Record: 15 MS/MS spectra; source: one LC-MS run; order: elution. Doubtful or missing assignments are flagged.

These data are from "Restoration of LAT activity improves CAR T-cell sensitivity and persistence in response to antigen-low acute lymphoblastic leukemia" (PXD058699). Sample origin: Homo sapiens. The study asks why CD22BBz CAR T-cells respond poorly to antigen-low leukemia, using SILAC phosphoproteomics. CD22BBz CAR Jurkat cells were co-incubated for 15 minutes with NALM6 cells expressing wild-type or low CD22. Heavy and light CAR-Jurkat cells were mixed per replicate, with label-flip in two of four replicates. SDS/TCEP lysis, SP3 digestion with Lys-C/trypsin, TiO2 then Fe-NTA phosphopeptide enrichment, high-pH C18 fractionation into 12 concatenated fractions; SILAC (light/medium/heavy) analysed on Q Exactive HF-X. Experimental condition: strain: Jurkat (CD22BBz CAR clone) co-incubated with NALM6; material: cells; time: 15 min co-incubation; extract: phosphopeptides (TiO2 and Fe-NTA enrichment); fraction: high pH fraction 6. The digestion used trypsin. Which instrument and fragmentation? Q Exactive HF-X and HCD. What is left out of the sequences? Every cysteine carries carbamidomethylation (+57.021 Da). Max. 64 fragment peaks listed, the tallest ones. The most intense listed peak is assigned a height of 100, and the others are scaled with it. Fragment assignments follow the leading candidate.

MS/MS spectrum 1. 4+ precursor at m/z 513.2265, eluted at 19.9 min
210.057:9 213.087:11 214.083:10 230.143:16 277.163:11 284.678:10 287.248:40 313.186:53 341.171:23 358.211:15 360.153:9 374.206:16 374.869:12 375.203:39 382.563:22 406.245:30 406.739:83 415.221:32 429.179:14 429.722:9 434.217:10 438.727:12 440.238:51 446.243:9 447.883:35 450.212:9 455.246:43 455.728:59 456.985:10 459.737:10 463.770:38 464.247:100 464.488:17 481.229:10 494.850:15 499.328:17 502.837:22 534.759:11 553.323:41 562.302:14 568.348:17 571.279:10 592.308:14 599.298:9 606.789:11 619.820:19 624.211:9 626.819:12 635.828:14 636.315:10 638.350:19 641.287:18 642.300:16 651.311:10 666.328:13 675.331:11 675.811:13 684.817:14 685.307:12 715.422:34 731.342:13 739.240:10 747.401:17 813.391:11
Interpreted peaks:
ion	m/z
y2	341.171
y3	440.238
y4	553.323
y4(2+)	277.163
y6	747.401
y6(2+)	374.206
y7(2+)	438.727
y9(2+)	562.302
y9(3+)	375.203
y10(2+)	619.820
y7-H2O(2+)	429.722
y11-H2O(2+)	675.331
internal DK[+4.0251]EG	434.217
Proposed peptide: SS[+79.9663]R[+6.0201]S[+79.9663]VEDDK[+4.0251]EGHLVCR[+6.0201] [speculative, 30%]; or S[+79.9663]SR[+6.0201]S[+79.9663]VEDDK[+4.0251]EGHLVCR[+6.0201] [speculative, 25%]; or S[+79.9663]S[+79.9663]R[+6.0201]SVEDDK[+4.0251]EGHLVCR[+6.0201] [speculative, 20%]; or something unlisted [speculative, 25%]

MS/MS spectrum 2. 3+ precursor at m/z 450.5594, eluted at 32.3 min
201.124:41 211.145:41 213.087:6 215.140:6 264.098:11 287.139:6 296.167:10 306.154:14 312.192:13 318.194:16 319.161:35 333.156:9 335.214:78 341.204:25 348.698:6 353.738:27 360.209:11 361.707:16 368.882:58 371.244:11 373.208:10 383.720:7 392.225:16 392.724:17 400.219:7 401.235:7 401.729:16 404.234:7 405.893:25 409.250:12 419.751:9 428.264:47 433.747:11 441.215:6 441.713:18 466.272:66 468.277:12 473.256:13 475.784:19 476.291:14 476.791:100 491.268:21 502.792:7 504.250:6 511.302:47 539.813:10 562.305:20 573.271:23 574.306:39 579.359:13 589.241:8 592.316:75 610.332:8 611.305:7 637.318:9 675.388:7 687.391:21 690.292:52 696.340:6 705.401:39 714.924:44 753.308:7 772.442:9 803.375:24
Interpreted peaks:
ion	m/z
y2	296.167
y3	409.250
y4	466.272
y5	579.359
y6(2+)	371.244
y7(2+)	428.264
y8(2+)	476.791
y8(3+)	318.194
y3-NH3	392.225
y7-NH3(2+)	419.751
y8-NH3(2+)	468.277
y9-H3PO4(2+)	511.302
b2-H2O	213.087
b6-H2O	753.308
Proposed peptide: ETS[+79.9663]PNR[+6.0201]IGLDR[+6.0201] [firm, 98%]
Backbone bonds with an ion: 7 of 10

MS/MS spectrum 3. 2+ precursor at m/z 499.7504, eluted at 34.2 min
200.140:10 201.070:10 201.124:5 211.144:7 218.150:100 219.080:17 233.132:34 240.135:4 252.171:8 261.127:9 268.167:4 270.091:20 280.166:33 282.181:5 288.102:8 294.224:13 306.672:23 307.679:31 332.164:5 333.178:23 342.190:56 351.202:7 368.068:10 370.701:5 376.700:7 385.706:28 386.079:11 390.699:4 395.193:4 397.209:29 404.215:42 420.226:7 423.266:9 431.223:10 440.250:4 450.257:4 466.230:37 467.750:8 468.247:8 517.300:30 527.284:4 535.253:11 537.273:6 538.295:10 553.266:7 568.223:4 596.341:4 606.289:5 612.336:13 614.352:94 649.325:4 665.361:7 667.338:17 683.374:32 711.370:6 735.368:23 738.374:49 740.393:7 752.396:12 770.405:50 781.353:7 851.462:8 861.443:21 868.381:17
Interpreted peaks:
ion	m/z
y2	294.224
y3	423.266
y4	538.295
y5	667.338
y6	738.374
y7	851.462
b2	261.127
b3	332.164
y5-H2O	649.325
b3-CH4SO	268.167
b4-CH4SO	397.209
a2	233.132
parent-CH4SO(2+)	467.750
Proposed peptide: M[+15.9949]LAEDELR[+6.0201] [good, 90%]
Backbone bonds with an ion: 6 of 7

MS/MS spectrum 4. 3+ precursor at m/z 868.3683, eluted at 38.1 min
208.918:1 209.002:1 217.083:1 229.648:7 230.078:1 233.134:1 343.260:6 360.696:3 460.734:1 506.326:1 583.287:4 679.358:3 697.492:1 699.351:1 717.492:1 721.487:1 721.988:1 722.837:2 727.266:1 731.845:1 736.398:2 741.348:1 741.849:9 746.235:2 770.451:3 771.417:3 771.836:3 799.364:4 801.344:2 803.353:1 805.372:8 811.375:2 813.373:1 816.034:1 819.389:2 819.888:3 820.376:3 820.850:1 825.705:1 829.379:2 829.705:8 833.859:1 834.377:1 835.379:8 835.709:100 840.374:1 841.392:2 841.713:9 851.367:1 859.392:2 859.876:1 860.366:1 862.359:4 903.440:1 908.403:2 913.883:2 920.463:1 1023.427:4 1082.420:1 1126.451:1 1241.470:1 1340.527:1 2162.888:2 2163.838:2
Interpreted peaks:
ion	m/z
y2	343.260
y3(2+)	229.648
y5(2+)	360.696
y7	920.463
y7(2+)	460.734
y10(2+)	583.287
y13(2+)	741.849
y14(2+)	799.364
y7-NH3	903.440
y16-H3PO4(2+)	913.883
b2-NH3	233.134
b8-H3PO4	908.403
b9-H3PO4	1023.427
parent-H3PO4(3+)	835.709
parent-H2O(3+)	862.359
internal DT	217.083
Proposed peptide: SR[+6.0201]ENSVCS[+79.9663]DTSESSAAEFDDR[+6.0201]R[+6.0201] [good, 90%]
Backbone bonds with an ion: 7 of 21
Protein match: Unconventional prefoldin RPB5 interactor 1 (URI1, O94763)

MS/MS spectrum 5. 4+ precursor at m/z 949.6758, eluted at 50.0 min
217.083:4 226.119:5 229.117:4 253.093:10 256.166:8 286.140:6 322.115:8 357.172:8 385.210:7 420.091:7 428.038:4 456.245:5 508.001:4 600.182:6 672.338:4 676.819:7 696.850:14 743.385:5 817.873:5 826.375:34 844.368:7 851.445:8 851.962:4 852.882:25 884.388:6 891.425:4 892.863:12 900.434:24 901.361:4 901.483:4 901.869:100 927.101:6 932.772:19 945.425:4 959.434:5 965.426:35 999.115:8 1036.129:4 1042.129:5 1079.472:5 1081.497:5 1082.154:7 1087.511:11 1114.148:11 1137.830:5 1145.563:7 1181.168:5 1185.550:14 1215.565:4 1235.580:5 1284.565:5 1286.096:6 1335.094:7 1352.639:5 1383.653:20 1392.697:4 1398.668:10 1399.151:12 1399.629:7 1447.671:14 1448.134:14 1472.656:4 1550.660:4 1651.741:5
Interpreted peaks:
ion	m/z
y5	672.338
y6	743.385
y9	1087.511
y10	1215.565
y11	1352.639
y11(2+)	676.819
y14	1651.741
y14(2+)	826.375
y23(2+)	1284.565
y24(2+)	1335.094
y26(3+)	965.426
y27(3+)	999.115
y30(3+)	1114.148
y31(3+)	1137.830
b3	256.166
b4	385.210
b5	456.245
b18(2+)	945.425
b30(3+)	1042.129
y14-NH3(2+)	817.873
y23-H3PO4(2+)	1235.580
y24-H3PO4(2+)	1286.096
y26-H3PO4(2+)	1398.668
b9-H2O	884.388
internal GVE	286.140
Proposed peptide: VGVEASEETPQTSS[+79.9663]SSAR[+6.0201]PGTPSDHQSQEASQFER[+6.0201] [speculative, 20%]; or VGVEASEETPQTSSSSAR[+6.0201]PGT[+79.9663]PSDHQSQEASQFER[+6.0201] [speculative, 20%]; or VGVEASEETPQTSSS[+79.9663]SAR[+6.0201]PGTPSDHQSQEASQFER[+6.0201] [speculative, 15%]; or VGVEASEETPQTS[+79.9663]SSSAR[+6.0201]PGTPSDHQSQEASQFER[+6.0201] [speculative, 15%]; or something unlisted [speculative, 30%]

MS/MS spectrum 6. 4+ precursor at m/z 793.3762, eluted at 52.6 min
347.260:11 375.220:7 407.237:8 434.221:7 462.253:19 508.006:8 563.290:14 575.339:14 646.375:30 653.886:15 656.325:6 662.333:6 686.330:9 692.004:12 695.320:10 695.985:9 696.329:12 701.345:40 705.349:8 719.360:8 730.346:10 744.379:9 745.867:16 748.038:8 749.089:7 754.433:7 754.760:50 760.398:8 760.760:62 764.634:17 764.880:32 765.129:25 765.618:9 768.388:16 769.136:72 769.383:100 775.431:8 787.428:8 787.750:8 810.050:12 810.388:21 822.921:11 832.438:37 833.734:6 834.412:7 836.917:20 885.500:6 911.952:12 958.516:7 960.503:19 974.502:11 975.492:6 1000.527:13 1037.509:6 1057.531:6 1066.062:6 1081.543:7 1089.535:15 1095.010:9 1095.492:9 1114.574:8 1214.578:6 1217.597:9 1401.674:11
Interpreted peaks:
ion	m/z
y3	375.220
y4	462.253
y5	575.339
y8	832.438
y9	960.503
y10	1089.535
y11	1217.597
y13	1401.674
y13(2+)	701.345
y17(2+)	911.952
y20(2+)	1037.509
y20(3+)	692.004
b4	434.221
b6	646.375
b9-H3PO4	885.500
Proposed peptide: K[+4.0251]GEDLVGS[+79.9663]LNGGHANVHPSQEQGEALSGHR[+6.0201] [good, 90%]
Backbone bonds with an ion: 12 of 29
Protein match: UV radiation resistance-associated gene protein (UVRAG, Q9P2Y5)

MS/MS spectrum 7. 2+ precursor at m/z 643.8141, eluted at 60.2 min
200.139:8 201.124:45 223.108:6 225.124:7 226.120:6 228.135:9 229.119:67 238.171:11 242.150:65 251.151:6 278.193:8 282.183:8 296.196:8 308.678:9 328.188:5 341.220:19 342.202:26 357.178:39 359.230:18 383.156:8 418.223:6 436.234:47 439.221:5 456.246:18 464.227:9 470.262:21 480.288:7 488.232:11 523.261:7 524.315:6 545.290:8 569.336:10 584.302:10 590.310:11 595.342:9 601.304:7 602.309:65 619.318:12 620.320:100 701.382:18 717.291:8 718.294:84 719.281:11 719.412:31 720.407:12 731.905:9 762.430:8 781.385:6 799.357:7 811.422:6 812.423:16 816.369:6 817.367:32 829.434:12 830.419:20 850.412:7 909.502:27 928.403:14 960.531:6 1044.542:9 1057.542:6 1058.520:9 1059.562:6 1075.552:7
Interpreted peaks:
ion	m/z
y2	238.171
y6	718.294
y7	817.367
y9	1058.520
b2	229.119
b3	342.202
b4	470.262
b5	569.336
y4-H3PO4	436.234
y5-H3PO4	523.261
y6-H3PO4	620.320
y7-H2O	799.357
y8-NH3	928.403
y9-H3PO4	960.531
y10-H3PO4	1075.552
a2	201.124
internal QV-CO	200.139
internal QV	228.135
internal LQ	242.150
internal LQV	341.220
internal DLQ	357.178
internal DLQV	456.246
Proposed peptide: IDLQVPSS[+79.9663]ESK[+4.0251] [tentative, 50%]; or IDLQVPS[+79.9663]SESK[+4.0251] [speculative, 25%]; or IDLQVPSSES[+79.9663]K[+4.0251] [speculative, 20%]
Protein match: RNA polymerase-associated protein RTF1 homolog (RTF1, Q92541)

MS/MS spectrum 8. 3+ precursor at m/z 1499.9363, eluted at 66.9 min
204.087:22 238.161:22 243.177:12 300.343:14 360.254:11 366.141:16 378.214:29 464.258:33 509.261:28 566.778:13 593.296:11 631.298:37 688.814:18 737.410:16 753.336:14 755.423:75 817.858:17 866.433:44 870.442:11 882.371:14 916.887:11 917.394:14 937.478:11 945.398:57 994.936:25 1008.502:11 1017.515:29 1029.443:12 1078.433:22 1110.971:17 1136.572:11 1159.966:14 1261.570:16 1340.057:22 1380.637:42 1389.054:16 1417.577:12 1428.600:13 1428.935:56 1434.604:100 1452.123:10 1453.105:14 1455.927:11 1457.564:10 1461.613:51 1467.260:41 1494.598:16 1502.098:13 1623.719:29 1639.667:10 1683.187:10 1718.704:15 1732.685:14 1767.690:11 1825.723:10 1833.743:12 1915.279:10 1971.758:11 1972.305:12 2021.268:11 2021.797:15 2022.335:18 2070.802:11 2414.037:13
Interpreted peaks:
ion	m/z
y2	238.161
y4	464.258
y6	755.423
y6(2+)	378.214
y7	870.442
y8	1017.515
y8(2+)	509.261
y9(2+)	566.778
y10	1261.570
y10(2+)	631.298
y11(2+)	688.814
y12(2+)	753.336
y13(2+)	817.858
y14(2+)	882.371
b3	360.254
b7	866.433
b8	937.478
b9	1008.502
b10	1136.572
b12	1380.637
b14	1623.719
y6-H2O	737.410
y15-H3PO4(2+)	916.887
y16-H3PO4(2+)	945.398
y17-H3PO4(2+)	994.936
y18-H3PO4(2+)	1078.433
y19-H3PO4(2+)	1159.966
y23-H3PO4(2+)	1389.054
y30-H3PO4(2+)	1767.690
b2-H2O	243.177
parent-H3PO4(3+)	1467.260
y15-H3PO4(2+) 13C	917.394
Proposed peptide: K[+4.0251]QVNYNDAAQEDQDNQSEYS[+79.9663]VGS[+79.9663]EEEDEDFDER[+6.0201]PEGR[+6.0201] [firm, 98%]
Backbone bonds with an ion: 18 of 36
Protein match: Chromodomain-helicase-DNA-binding protein 3 (CHD3, Q12873)

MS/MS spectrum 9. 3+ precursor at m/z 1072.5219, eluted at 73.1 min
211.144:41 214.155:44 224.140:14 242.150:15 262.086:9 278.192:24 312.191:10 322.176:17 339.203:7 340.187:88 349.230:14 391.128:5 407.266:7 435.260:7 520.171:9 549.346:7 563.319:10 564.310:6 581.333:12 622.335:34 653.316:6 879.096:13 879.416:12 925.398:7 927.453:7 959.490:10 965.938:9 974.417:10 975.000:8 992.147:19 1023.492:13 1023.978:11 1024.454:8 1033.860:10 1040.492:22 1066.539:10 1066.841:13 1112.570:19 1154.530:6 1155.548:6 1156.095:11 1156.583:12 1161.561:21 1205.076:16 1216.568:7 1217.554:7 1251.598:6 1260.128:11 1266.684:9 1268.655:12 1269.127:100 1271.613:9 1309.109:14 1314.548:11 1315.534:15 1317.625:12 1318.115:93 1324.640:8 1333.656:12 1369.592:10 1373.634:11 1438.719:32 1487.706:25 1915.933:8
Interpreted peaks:
ion	m/z
y6	622.335
y12	1369.592
y17(2+)	927.453
y22(2+)	1161.561
y23(2+)	1205.076
y25(2+)	1318.115
y28(2+)	1487.706
y28(3+)	992.147
b2	242.150
b3	339.203
b5	581.333
y12-H3PO4	1271.613
y22-H3PO4(2+)	1112.570
y23-H3PO4(2+)	1156.095
y25-H3PO4(2+)	1269.127
y25-H2O(2+)	1309.109
y26-H3PO4(2+)	1333.656
y26-H2O(2+)	1373.634
y28-H3PO4(2+)	1438.719
b2-H2O	224.140
b3-NH3	322.176
b4-NH3	435.260
b5-H2O	563.319
b5-NH3	564.310
a2	214.155
parent-H2O(3+)	1066.539
parent-NH3(3+)	1066.841
internal LP	211.144
internal PLE	340.187
internal PLEPES	653.316
Proposed peptide: QLPLEPESPSGQVGPR[+6.0201]PAPPQEES[+79.9663]PSSEAK[+4.0251] [good, 90%]
Backbone bonds with an ion: 8 of 29
Protein match: MAP7 domain-containing protein 1 (MAP7D1, Q3KQU3)

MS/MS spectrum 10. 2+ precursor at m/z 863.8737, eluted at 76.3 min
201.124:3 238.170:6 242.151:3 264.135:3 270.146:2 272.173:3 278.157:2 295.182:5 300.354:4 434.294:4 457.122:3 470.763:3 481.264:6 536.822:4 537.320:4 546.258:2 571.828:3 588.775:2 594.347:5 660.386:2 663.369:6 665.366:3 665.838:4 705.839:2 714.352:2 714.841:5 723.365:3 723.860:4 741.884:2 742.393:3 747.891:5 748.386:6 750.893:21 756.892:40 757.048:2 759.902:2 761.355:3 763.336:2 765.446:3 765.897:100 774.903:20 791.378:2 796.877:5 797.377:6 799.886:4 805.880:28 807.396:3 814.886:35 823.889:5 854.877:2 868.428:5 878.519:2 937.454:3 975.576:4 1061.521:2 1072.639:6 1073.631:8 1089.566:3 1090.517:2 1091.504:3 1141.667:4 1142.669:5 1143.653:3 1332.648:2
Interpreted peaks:
ion	m/z
y2	295.182
y3	481.264
y4	594.347
b2	201.124
y2-NH3	278.157
y5-H3PO4	663.369
y7-H3PO4(2+)	470.763
b3-H3PO4	270.146
b8-H3PO4	868.428
parent-H3PO4(2+)	814.886
parent-H2O(2+)	854.877
Proposed peptide: LSS[+79.9663]FSSR[+6.0201]DS[+79.9663]LWNR[+6.0201] [tentative, 50%]; or LSSFS[+79.9663]SR[+6.0201]DS[+79.9663]LWNR[+6.0201] [speculative, 25%]; or LSSFSS[+79.9663]R[+6.0201]DS[+79.9663]LWNR[+6.0201] [speculative, 20%]
Protein match: Arf-GAP with SH3 domain, ANK repeat and PH domain-containing protein 1 (ASAP1, Q9ULH1)

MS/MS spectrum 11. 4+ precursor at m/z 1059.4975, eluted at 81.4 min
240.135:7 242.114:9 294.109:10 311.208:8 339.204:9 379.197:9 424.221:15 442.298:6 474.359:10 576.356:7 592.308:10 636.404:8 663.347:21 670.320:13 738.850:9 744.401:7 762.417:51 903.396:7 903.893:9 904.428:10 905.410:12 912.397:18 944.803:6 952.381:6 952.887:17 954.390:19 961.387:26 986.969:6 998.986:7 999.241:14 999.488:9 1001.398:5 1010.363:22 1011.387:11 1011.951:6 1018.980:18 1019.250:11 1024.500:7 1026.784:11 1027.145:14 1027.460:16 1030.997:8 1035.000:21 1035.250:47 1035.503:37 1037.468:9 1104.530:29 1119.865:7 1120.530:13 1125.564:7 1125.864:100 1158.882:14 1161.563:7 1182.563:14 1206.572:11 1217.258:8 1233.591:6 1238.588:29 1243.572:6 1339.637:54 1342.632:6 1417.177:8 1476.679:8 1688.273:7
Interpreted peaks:
ion	m/z
y3	424.221
y9	1024.500
y12	1339.637
y12(2+)	670.320
y13	1476.679
y13(2+)	738.850
y16(2+)	904.428
y23(2+)	1238.588
y26(3+)	944.803
y31(2+)	1688.273
y31(3+)	1125.864
y32(3+)	1158.882
y33(3+)	1182.563
b3	242.114
b30(3+)	1027.460
b7-H3PO4	592.308
b8-H3PO4	663.347
b9-H3PO4	762.417
b22-H2O(2+)	1104.530
parent-H3PO4(4+)	1035.000
internal PAA	240.135
internal PAAV	339.204
parent-H3PO4(4+) 13C	1035.250
parent-H3PO4(4+) 13C2	1035.503
Proposed peptide: SGPLS[+79.9663]PAAVPGNQM[+15.9949]PPR[+6.0201]PPSGQSDSIMHPSMNQSSIAQDR[+6.0201] [fair, 75%]; or SGPLS[+79.9663]PAAVPGNQMPPR[+6.0201]PPSGQSDSIM[+15.9949]HPSMNQSSIAQDR[+6.0201] [speculative, 5%]; or something unlisted [speculative, 20%]
Protein match: AT-rich interactive domain-containing protein 1A (ARID1A, O14497)

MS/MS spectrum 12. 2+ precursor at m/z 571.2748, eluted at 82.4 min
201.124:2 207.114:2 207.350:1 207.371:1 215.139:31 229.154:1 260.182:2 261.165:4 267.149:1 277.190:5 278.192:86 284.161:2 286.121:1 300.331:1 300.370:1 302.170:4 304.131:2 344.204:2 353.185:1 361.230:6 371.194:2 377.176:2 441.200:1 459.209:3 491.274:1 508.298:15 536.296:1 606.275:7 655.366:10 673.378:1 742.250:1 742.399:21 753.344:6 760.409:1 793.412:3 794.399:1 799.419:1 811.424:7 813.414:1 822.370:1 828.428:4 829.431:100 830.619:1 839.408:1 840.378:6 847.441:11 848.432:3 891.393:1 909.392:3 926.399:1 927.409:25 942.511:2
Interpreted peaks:
ion	m/z
y2	278.192
y3	459.209
y4	606.275
y5	753.344
y5(2+)	377.176
y6	840.378
y7	927.409
b2	215.139
b3	302.170
y2-H2O	260.182
y2-NH3	261.165
y3-H3PO4	361.230
y3-H2O	441.200
y4-H3PO4	508.298
y5-H3PO4	655.366
y6-H3PO4	742.399
y6-H2O	822.370
y7-H3PO4	829.431
y7-H2O	909.392
y8-H3PO4	942.511
b3-H2O	284.161
b4-H2O	371.194
internal LS	201.124
Proposed peptide: TLSSFFT[+79.9663]PR[+6.0201] [firm, 99%]
Backbone bonds with an ion: 6 of 8
Protein match: DNA ligase 1 (LIG1, P18858)

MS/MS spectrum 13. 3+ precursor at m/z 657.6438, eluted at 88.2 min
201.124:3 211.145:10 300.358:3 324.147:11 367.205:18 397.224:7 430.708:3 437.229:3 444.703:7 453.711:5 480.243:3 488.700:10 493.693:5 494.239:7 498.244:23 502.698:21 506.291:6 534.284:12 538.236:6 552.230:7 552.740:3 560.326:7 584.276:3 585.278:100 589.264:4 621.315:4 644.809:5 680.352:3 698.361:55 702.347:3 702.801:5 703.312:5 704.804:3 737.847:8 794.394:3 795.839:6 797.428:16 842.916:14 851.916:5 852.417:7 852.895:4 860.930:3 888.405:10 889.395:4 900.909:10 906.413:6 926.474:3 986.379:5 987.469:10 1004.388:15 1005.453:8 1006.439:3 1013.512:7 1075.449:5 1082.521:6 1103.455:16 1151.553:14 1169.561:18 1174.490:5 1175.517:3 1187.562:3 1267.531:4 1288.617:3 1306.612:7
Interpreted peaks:
ion	m/z
y3	367.205
y4	498.244
y5	585.278
y6	698.361
y7	797.428
y8	926.474
y9	1013.512
y11	1267.531
y12(2+)	702.801
y13(2+)	795.839
y15(2+)	900.909
b10	1174.490
y6-H2O	680.352
y10-H3PO4	1082.521
y11-H3PO4	1169.561
y12-H3PO4	1306.612
y15-H3PO4(2+)	851.916
internal IS	201.124
internal PL	211.145
internal WH	324.147
internal PLW	397.224
internal LWH	437.229
internal PLWH	534.284
internal PLWHS	621.315
y15-H3PO4(2+) 13C	852.417
Proposed peptide: VAPLWHSS[+79.9663]SEVISMADR[+6.0201] [fair, 75%]; or VAPLWHS[+79.9663]SSEVISMADR[+6.0201] [speculative, 15%]; or VAPLWHSSS[+79.9663]EVISMADR[+6.0201] [speculative, 10%]
Protein match: Signal-induced proliferation-associated 1-like protein 1 (SIPA1L1, O43166)

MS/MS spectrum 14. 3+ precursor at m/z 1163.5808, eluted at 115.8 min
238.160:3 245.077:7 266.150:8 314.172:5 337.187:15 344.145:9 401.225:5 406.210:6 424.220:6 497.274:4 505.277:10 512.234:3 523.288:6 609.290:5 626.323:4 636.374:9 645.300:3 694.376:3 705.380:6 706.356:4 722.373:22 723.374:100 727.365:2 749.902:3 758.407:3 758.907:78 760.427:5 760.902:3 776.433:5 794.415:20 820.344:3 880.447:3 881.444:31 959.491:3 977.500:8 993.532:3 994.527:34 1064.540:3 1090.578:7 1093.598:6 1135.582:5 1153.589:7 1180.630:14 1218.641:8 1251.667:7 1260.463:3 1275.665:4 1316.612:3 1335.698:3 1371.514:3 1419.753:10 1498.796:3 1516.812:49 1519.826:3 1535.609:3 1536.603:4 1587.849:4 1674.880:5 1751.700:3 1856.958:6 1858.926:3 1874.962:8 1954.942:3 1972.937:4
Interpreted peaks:
ion	m/z
y6	626.323
y7	723.374
y8	794.415
y9	881.444
y10	994.527
y11	1093.598
y12	1180.630
y13	1251.667
y15	1419.753
y16	1516.812
y16(2+)	758.907
y17	1587.849
y18	1674.880
b2	245.077
b3	344.145
b7	820.344
b12	1316.612
b20	1972.937
y4-H2O	424.220
y16-H2O	1498.796
y16-H2O(2+)	749.902
b5-H3PO4	512.234
b6-H3PO4	609.290
b7-H3PO4	722.373
b10-H3PO4	977.500
b11-H3PO4	1090.578
b12-H3PO4	1218.641
b13-H3PO4	1275.665
internal APP	266.150
internal APPA	337.187
internal PSALQ	497.274
internal PPAASV	523.288
Proposed peptide: DEVVS[+79.9663]PLPSALQGPSGSLSAPPAASVISAPPSSSSR[+6.0201] [firm, 98%]
Backbone bonds with an ion: 16 of 35
Protein match: 7SK snRNA methylphosphate capping enzyme (MEPCE, Q7L2J0)

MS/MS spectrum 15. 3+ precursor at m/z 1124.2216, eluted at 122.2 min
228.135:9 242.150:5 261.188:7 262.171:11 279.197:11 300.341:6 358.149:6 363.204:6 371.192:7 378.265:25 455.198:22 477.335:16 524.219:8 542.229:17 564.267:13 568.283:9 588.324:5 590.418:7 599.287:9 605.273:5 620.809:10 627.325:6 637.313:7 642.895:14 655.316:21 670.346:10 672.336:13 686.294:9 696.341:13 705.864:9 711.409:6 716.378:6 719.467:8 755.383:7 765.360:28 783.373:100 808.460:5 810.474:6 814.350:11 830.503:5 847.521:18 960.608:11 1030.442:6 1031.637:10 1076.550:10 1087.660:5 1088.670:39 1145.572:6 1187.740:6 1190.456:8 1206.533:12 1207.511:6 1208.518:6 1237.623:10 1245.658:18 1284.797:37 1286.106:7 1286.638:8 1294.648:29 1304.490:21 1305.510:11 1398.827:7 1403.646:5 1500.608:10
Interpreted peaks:
ion	m/z
y2	279.197
y3	378.265
y4	477.335
y5	590.418
y6	719.467
y7	847.521
y8	960.608
y9	1031.637
y10	1088.670
y11	1187.740
y12	1284.797
y12(2+)	642.895
y13	1398.827
y23(2+)	1294.648
b5	542.229
b6	655.316
b7	783.373
b10	1076.550
y2-H2O	261.188
y2-NH3	262.171
y7-NH3	830.503
y23-H3PO4(2+)	1245.658
b5-H2O	524.219
b6-H2O	637.313
b7-H2O	765.360
b11-H3PO4	1145.572
a7	755.383
internal VQ	228.135
internal LQ	242.150
internal ELQ	371.192
internal PPME	455.198
internal PPMEL	568.283
internal PMELQ	599.287
internal PPVS[+79.9663]PQ	686.294
internal PPMELQ	696.341
Proposed peptide: SPPMELQPPVS[+79.9663]PQQSECNPVGALQELVVQK[+4.0251] [fair, 75%]; or SPPMELQPPVSPQQS[+79.9663]ECNPVGALQELVVQK[+4.0251] [speculative, 25%]
Protein match: RISC-loading complex subunit TARBP2 (TARBP2, Q15633)